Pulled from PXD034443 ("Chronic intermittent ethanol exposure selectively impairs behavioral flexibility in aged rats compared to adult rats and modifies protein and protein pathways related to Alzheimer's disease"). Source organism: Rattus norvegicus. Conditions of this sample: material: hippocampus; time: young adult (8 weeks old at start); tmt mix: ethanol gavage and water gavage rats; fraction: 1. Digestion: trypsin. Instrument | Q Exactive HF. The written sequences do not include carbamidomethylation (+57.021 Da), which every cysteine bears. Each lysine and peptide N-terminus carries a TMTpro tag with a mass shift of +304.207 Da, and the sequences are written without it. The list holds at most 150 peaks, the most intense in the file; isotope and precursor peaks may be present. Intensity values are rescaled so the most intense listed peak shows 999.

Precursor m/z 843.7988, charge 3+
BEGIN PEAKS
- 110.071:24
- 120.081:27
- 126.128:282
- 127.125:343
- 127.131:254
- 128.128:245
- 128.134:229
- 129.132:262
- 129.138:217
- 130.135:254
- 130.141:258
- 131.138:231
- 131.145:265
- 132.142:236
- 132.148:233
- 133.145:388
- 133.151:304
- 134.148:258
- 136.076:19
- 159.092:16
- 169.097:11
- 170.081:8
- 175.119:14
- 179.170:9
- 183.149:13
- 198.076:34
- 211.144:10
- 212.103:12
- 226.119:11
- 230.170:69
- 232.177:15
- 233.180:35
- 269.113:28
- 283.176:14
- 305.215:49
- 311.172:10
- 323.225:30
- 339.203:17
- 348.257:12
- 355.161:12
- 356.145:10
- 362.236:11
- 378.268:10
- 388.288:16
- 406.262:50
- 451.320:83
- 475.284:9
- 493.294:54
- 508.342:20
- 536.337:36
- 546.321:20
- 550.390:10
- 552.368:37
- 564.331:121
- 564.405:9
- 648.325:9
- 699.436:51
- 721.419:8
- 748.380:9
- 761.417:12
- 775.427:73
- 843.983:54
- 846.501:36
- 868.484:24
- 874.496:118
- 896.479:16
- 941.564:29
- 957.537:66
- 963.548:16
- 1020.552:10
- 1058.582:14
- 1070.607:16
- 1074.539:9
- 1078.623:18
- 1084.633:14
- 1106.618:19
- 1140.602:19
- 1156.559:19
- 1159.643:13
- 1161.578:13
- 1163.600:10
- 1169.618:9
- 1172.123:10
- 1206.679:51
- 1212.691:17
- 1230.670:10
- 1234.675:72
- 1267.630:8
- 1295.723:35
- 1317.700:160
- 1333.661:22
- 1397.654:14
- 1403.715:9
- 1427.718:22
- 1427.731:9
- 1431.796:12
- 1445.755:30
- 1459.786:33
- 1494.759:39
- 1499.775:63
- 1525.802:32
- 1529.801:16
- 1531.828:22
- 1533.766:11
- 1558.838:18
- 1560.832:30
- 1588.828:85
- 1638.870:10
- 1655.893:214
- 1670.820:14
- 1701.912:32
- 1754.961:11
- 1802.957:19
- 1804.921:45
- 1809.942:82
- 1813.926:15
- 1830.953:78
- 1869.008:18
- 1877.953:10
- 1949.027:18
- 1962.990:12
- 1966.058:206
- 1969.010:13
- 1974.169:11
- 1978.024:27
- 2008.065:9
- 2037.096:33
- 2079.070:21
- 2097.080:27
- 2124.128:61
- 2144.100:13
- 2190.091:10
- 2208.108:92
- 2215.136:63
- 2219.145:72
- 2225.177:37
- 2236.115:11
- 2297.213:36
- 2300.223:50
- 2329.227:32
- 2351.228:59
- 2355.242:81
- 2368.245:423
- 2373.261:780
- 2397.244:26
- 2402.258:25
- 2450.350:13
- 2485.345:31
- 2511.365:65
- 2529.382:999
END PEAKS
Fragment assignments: nothing assigned
Proposed peptide: no reliable match
Precursor neutral mass: 2528.375 Da